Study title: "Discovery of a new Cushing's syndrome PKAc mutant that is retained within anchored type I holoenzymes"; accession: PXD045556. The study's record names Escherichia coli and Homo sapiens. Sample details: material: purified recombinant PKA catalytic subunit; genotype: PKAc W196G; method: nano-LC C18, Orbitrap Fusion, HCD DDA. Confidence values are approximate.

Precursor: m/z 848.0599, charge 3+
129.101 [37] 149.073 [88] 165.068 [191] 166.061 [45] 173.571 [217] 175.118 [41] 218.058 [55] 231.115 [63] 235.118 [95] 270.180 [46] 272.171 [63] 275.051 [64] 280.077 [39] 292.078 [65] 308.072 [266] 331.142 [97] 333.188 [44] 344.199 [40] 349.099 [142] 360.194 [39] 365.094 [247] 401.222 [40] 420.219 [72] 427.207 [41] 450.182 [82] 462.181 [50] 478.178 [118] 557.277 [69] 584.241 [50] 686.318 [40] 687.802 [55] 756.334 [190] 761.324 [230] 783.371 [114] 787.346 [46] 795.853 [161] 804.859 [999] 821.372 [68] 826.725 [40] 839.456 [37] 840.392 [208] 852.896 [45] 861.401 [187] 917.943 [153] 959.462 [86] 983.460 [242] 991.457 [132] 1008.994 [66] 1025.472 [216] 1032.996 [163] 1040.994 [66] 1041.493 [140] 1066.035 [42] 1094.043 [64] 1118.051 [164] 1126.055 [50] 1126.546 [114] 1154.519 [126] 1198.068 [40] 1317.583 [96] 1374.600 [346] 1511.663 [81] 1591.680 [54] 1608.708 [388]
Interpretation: MC[Carbamidomethyl]GLVM[Oxidation]LLPHGYEGQGPEHSSAR
Estimated probability: 50%
Runners-up: M[Oxidation]C[Carbamidomethyl]GLVMLLPHGYEGQGPEHSSAR (confidence 45%)
Same sequence; the site is what is uncertain.
Precursor neutral mass: 2541.158 Da
Peak assignments for the first candidate: 175.118 y1, 333.188 y3, 420.219 y4, 557.277 y5, 686.318 y6, 783.371 y7, 840.392 y8, 1025.472 y10, 1154.519 y11, 1317.583 y12, 1374.600 y13, 687.802 y13(2+), 1511.663 y14, 756.334 y14(2+), 1608.708 y15, 804.859 y15(2+), 861.401 y16(2+), 917.943 y17(2+), 991.457 y18(2+), 1040.994 y19(2+), 1126.055 y21(2+), 292.078 b2, 349.099 b3, 462.181 b4, 821.372 b7, 1591.680 y15-17, 795.853 y15-18(2+), 852.896 y16-17(2+), 959.462 y18-64(2+), 1008.994 y19-64(2+), 1094.043 y21-64(2+), 826.725 prec-64(3+), 218.058 int(C[Carbamidomethyl]G), 235.118 int(PH), 270.180 int(GLV), 331.142 int(C[Carbamidomethyl]GL), 360.194 int(LVM[Oxidation]), 584.241 int(PHGYE), 1041.493 y19(2+)+i, 1126.546 y21(2+)+i